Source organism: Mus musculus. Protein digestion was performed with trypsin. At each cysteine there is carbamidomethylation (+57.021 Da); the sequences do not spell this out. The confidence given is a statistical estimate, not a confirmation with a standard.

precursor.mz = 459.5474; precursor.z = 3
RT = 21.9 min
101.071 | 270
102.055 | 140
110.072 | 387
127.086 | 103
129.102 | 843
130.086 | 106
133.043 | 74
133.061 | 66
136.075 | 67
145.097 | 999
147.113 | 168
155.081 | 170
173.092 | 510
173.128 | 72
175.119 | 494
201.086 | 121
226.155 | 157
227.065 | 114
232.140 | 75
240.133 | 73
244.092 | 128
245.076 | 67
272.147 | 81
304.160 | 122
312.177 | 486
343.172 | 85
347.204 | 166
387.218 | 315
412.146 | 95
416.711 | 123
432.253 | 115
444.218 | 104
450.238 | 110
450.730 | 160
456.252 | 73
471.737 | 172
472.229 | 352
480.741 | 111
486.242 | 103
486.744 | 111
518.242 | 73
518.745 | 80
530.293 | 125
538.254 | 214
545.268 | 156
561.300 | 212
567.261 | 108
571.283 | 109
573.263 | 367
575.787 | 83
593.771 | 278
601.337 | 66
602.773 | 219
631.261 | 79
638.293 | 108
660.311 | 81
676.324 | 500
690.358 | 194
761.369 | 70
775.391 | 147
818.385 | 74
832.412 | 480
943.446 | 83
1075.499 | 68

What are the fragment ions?
175.119 -> y1 +R; 304.160 -> y2 +E; 432.253 -> y3 +K; 561.300 -> y4 +E; 676.324 -> y5 +D; 775.391 -> y6 +V; 832.412 -> y7 +G; 416.711 -> y7 2+; 480.741 -> y8 2+ +Q; 1075.499 -> y9 +D; 538.254 -> y9 2+; 602.773 -> y10 2+ +E; 638.293 -> y11 2+ +A; 173.092 -> b2 +TA; 272.147 -> y4-H2O 2+; 943.446 -> y8-NH3; 471.737 -> y8-H2O 2+; 472.229 -> y8-NH3 2+; 593.771 -> y10-H2O 2+; 155.081 -> b2-H2O; 145.097 -> a2; 201.086 -> int(AE); 227.065 -> int(ED-H2O); 244.092 -> int(DQ); 245.076 -> int(ED); 101.071 -> imm(Q); 102.055 -> imm(E)

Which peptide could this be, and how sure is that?
TAEDQGVDEKER
Confidence in the match: confident

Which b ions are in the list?
b2.

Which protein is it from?
Guanine nucleotide-binding protein G(olf) subunit alpha (Gnal, Q8CGK7), residues 10 to 21.

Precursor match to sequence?
The theoretical value, m/z 459.5478, yields a relative error of -0.9 ppm.

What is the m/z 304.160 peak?
The m/z 304.160 peak is y2, meaning the last 2 residues (ER), charge 1+.